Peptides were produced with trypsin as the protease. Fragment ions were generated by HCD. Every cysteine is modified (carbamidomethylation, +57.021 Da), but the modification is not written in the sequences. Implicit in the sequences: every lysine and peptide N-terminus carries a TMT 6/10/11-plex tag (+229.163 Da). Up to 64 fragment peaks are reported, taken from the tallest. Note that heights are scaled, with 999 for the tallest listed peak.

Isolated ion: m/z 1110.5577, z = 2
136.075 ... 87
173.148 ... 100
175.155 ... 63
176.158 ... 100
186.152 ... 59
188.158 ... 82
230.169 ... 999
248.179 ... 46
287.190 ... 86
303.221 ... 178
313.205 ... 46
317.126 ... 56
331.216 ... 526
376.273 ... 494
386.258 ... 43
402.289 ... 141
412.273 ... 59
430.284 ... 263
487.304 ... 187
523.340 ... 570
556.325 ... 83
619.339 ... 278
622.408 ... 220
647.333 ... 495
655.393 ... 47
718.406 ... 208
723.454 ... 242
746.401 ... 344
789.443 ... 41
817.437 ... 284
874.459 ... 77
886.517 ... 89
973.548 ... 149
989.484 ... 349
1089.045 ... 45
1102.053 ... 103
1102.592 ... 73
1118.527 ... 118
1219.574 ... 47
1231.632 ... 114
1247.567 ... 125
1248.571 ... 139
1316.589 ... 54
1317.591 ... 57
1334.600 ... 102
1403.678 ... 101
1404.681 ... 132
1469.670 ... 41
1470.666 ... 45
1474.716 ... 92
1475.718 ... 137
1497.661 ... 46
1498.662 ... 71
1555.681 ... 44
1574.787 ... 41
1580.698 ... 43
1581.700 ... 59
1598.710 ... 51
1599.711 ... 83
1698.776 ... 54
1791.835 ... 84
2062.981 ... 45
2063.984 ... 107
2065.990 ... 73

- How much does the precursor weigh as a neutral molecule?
  The value is 2219.101 Da, the product of (m/z − 1.00728) and 2.

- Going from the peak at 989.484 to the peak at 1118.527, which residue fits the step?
  It works out to 129.043, which fits glutamate (E) (residue mass 129.043).

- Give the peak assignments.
  376.27 [y1+ +K], 523.34 [y2+ +F], 622.41 [y3+ +V], 723.45 [y4+ +T], 886.52 [y5+ +Y], 973.55 [y6+ +S], 1102.59 [y7+ +E], 1231.63 [y8+ +E], 1403.68 [y10+ +GD], 1474.72 [y11+ +A], 331.22 [b1+ +T], 430.28 [b2+ +V], 487.30 [b3+ +G], 647.33 [b4+ +C], 746.40 [b5+ +V], 817.44 [b6+ +A], 874.46 [b7+ +G], 989.48 [b8+ +D], 1118.53 [b9+ +E], 1247.57 [b10+ +E], 1334.60 [b11+ +S], 1497.66 [b12+ +Y], 1598.71 [b13+ +T], 412.27 [b2-H2O+], 1316.59 [b11-H2O+], 1580.70 [b13-H2O+], 303.22 [a1+], 402.29 [a2+], 619.34 [a4+], 718.41 [a5+], 789.44 [a6+], 1219.57 [a10+], 1469.67 [a12+], 1102.05 [prec-NH3++], 317.13 [internal VGC], 136.08 [immonium Y], 230.17 [tag ion], 1248.57 [b10+ 13C], 1317.59 [b11-H2O+ 13C], 1404.68 [y10+ 13C], 1470.67 [a12+ 13C], 1475.72 [y11+ 13C], 1498.66 [b12+ 13C], 1581.70 [b13-H2O+ 13C], 1599.71 [b13+ 13C]

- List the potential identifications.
  - TVGCVAGDEESYTVFK - almost certain, 99%

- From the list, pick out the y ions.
  y1, y2, y3, y4, y5, y6, y7, y8, y10 and y11.

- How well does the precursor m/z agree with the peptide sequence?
  Computed m/z 1110.5666, giving -8.0 ppm error.